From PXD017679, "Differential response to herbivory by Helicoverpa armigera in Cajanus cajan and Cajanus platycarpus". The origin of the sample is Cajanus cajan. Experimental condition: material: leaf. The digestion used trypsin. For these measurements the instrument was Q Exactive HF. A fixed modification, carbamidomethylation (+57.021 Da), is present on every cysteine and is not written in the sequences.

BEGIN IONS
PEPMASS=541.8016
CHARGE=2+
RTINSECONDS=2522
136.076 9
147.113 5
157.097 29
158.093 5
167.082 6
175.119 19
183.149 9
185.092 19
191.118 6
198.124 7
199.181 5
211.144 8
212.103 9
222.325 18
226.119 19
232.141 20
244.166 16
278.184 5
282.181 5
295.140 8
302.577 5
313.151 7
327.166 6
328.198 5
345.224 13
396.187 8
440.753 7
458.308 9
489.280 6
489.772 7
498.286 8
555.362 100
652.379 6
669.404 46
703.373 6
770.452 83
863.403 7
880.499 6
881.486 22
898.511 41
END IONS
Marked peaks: 175.119 = y1 | 232.141 = y2 | 345.224 = y3 | 458.308 = y4 | 555.362 = y5 | 278.184 = y5^2+ | 669.404 = y6 | 770.452 = y7 | 898.511 = y8 | 498.286 = y9^2+ | 185.092 = b2 | 313.151 = b3 | 158.093 = y1-17 | 328.198 = y3-17 | 652.379 = y6-17 | 880.499 = y8-18 | 881.486 = y8-17 | 440.753 = y8-18^2+ | 489.280 = y9-18^2+ | 489.772 = y9-17^2+ | 167.082 = b2-18 | 295.140 = b3-18 | 396.187 = b4-18 | 157.097 = a2 | 183.149 = int(PI-28) | 198.124 = int(PQ-28) | 211.144 = int(PI) | 212.103 = int(NP) | 226.119 = int(PQ) | 327.166 = int(PQT)
Candidates:
1) SPQTNPIIGR | 0.99
Mods: none; Calculated mass: 1081.5880 Da; Precursor error: +0.6 ppm; Explained intensity: 87%; Bonds covered: 9 of 9; Observed mass: 1081.589 Da